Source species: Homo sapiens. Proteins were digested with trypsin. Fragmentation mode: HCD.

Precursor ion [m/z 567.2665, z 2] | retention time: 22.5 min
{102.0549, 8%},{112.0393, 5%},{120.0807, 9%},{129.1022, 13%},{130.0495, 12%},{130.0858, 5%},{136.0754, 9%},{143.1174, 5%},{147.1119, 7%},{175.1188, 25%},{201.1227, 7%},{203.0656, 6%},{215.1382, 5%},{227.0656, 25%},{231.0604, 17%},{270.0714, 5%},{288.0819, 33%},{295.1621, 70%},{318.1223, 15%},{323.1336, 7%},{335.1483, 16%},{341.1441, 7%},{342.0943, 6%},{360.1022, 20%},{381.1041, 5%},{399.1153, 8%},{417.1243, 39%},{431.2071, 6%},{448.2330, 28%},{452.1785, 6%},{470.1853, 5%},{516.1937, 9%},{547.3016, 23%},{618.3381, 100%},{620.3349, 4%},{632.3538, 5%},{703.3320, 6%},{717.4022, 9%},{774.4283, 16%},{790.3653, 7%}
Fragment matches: 618.34 [y5]; 417.12 [b4]; 288.08 [int(DDG)]; 448.23 [y3]; 227.07 [b2-H2O]; 175.12 [y1]; 547.30 [y4]; 360.10 [b3]; 231.06 [int(DD)]; 335.15 [y2]; 774.43 [y7]; 318.12 [y2-NH3]; 130.05 [b1]; 516.19 [b5]; 717.40 [y6]; 399.12 [b4-H2O]; 102.05 [a1]; 342.09 [b3-H2O]; 431.21 [y3-NH3]; 203.07 [int(DD-CO)]
Assignment: [Acetyl]-SDDGVAVIC[Carbamidomethyl]R
Probability: 0.99
Mass error: +0.2 ppm
Bonds covered: 8 of 9